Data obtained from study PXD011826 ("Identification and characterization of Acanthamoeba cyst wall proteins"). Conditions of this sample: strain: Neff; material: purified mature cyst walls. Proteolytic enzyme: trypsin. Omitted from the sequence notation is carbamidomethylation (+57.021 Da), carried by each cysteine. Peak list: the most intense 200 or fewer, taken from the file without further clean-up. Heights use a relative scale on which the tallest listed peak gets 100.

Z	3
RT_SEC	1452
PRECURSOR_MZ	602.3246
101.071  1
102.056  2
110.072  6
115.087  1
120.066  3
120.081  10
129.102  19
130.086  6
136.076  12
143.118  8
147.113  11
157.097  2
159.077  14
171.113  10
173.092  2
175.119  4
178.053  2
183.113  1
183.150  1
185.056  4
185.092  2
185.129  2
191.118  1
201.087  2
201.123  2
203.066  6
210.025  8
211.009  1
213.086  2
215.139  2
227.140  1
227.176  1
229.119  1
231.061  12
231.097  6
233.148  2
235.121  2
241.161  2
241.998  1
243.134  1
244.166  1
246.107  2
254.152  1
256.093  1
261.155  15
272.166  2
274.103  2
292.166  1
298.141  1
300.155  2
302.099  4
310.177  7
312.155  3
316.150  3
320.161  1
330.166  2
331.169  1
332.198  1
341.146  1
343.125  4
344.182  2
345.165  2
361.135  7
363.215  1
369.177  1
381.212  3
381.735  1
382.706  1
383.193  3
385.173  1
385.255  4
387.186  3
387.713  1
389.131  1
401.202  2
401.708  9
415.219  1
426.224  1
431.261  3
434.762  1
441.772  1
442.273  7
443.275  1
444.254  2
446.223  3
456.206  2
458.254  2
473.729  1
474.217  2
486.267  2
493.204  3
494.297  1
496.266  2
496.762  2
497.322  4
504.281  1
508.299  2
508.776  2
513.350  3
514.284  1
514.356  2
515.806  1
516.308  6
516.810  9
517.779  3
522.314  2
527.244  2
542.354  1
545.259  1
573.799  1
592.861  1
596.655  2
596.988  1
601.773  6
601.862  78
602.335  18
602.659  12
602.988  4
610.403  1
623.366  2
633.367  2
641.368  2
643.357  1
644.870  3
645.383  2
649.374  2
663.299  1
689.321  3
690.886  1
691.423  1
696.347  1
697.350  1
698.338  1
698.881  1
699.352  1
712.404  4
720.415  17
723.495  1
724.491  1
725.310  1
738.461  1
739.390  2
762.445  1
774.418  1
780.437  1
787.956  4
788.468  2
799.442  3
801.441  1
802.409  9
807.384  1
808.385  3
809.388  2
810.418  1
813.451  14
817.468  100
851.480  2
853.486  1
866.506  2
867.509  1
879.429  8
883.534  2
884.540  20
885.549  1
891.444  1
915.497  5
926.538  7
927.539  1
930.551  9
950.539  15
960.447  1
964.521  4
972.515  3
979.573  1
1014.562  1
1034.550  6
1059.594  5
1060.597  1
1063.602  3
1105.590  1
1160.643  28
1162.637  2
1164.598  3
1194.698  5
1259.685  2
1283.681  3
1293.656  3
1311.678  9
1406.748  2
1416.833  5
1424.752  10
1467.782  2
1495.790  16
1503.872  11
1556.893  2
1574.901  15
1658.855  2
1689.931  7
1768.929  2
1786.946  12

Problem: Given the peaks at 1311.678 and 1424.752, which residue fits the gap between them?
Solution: Gap of 113.074 observed, consistent with residue mass 113.084 for leucine or isoleucine (L/I).

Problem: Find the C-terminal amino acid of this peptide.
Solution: The residue is lysine (K).

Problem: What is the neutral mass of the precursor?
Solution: 1803.952 Da, i.e. (m/z − 1.00728) × 3.

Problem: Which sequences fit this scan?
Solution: DDASKKPHLTAFLAYK
How sure: very strong, 99%
Lower-ranked matches: n/a

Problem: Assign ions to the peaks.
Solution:
mz,ion
147.113,y1+
310.177,y2+
381.212,y3+
494.297,y4+
641.368,y5+
712.404,y6+
813.451,y7+
926.538,y8+
1063.602,y9+
1160.643,y10+
644.870,y11++
1416.833,y12+
1503.872,y13+
1574.901,y14+
787.956,y14++
1689.931,y15+
231.061,b2+
302.099,b3+
389.131,b4+
879.429,b8+
496.762,b9++
1164.598,b11+
1311.678,b12+
1424.752,b13+
1495.790,b14+
1658.855,b15+
129.102,y1-H2O+
130.086,y1-NH3+
292.166,y2-H2O+
1556.893,y14-H2O+
573.799,b11-H2O++
1293.656,b12-H2O+
1406.748,b13-H2O+
739.390,b14-H2O++
203.066,a2+
274.103,a3+
1283.681,a12+
596.655,prec-NH3+++
320.161,int. TAF
332.198,int. AFL
363.215,int. KPH
110.072,imm(H)
120.081,imm(F)
136.076,imm(Y)
596.988,prec-NH3+++ isotope
927.539,y8+ isotope
Likely also present: SASDIAVTELPPTHPIR [z=3] - b2+ 159.077, y1+ 175.119, b3+ 246.107, b4+ 361.135, y3+ 385.255, b5+ 474.217, y4+ 522.314, b6+ 545.259, y5+ 623.366, y6+ 720.415, y7+ 817.468, y8+ 930.551, y9+ 1059.594